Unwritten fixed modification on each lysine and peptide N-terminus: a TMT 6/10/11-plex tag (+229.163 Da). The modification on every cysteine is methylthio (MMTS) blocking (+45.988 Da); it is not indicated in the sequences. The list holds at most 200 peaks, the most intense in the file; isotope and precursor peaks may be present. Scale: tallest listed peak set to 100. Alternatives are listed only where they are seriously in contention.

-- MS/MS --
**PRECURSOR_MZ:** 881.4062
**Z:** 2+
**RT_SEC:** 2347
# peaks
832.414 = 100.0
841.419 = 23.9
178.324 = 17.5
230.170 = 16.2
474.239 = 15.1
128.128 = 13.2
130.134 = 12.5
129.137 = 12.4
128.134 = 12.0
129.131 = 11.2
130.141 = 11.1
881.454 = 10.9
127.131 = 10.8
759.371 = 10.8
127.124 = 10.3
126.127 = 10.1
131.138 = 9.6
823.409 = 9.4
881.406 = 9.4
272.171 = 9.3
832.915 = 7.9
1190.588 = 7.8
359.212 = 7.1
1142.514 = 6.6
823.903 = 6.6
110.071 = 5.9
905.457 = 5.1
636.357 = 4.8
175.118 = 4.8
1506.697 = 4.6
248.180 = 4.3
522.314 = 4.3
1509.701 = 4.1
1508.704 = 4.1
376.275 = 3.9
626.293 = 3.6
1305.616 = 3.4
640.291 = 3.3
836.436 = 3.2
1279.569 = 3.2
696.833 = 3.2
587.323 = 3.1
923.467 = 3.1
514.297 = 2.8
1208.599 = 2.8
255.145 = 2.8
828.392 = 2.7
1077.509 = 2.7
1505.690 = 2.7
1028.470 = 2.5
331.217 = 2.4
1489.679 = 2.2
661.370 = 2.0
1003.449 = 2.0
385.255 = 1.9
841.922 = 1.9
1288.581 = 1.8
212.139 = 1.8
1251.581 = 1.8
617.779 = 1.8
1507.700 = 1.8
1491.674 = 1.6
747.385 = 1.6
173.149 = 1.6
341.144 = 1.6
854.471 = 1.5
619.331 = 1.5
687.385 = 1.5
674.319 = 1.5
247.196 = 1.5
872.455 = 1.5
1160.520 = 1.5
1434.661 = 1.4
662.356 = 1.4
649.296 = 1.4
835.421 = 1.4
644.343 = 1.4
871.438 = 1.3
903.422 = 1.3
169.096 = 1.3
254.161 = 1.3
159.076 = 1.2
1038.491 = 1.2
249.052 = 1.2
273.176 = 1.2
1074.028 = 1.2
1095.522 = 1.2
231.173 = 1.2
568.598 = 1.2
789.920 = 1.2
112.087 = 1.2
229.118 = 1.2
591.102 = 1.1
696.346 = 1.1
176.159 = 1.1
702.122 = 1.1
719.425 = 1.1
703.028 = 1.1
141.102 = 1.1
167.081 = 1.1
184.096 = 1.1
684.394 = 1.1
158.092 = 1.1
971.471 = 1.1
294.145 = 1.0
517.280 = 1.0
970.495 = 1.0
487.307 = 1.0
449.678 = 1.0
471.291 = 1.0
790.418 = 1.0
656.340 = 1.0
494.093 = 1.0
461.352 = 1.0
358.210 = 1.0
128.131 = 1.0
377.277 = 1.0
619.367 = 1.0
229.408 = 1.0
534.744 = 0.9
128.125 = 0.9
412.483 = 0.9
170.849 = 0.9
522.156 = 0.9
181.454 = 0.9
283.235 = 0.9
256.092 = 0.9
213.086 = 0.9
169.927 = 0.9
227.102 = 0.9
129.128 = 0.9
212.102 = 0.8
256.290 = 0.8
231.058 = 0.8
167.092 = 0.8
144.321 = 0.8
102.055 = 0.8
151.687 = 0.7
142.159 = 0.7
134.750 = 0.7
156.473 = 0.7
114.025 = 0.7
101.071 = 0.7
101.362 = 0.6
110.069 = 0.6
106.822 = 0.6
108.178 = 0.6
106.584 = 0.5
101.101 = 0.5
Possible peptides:
1. EDLGDS[Phospho]AENHLPR, almost certain, 99%
Chemical formula: C67[13C]4H114N20[15N]O29P | Explained intensity: 65% | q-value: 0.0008 | From protein: Histidine-rich calcium-binding protein (Hrc, Q9WVE4) | Residues: 124-136 | Organism: Mus musculus | Precursor neutral mass: 1760.798 Da | Specificity: one end was not made by the enzyme
Marked peaks: 832.414 -> precursor-H3PO4^2, 230.170 -> tag ion, 474.239 -> b2, 128.128 -> reporter ion, 130.134 -> reporter ion, 129.137 -> reporter ion, 128.134 -> reporter ion, 129.131 -> reporter ion, 130.141 -> reporter ion, 127.131 -> reporter ion, 759.371 -> b5, 127.124 -> reporter ion, 126.127 -> reporter ion, 131.138 -> reporter ion, 881.406 -> precursor^2, 272.171 -> y2, 832.915 -> precursor-H3PO4^2 iso1, 1190.588 -> y11-H3PO4, 359.212 -> b1, 1142.514 -> b9-H3PO4, 110.071 -> imm H, 905.457 -> y8-H3PO4, 636.357 -> y5, 175.118 -> y1, 522.314 -> y4, 1305.616 -> y12-H3PO4, 640.291 -> b10-H3PO4^2, 836.436 -> y7, 1279.569 -> b10-H3PO4, 696.833 -> b11-H3PO4^2, 587.323 -> b3, 255.145 -> y2-NH3, 828.392 -> b6-H3PO4, 1077.509 -> y10-H3PO4, 1028.470 -> b8-H3PO4, 331.217 -> a1, 385.255 -> y3, 747.385 -> y6-H2O, 619.331 -> y5-NH3, 644.343 -> b4, 254.161 -> y2-H2O, 273.176 -> y2 iso1, 231.173 -> tag ion iso1, 112.087 -> imm R-NH3, 229.118 -> internal DL, 158.092 -> y1-NH3, 128.131 -> reporter ion, 128.125 -> reporter ion, 129.128 -> reporter ion, 102.055 -> imm E

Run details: Organism: Mus musculus. The study asks how the natural compound Corylin delays aging in mice, using proteome, phosphoproteome and lysine acetylome profiling of quadriceps, kidney and liver from male and female mice. Young, aged, and aged Corylin-treated mice are compared, with samples multiplexed by TMT 10-plex labeling alongside a pooled reference channel. These runs are the phosphoproteome part. The sample: strain: C57BL/6J; material: quadriceps muscle; extract: TiO2 phosphopeptide enrichment (acetyl-lysine flow-through); sex: female; mixed groups: young, aged, aged + Corylin, pooled reference. The peptides come from proteins digested with trypsin. The instrument was Orbitrap Fusion Lumos.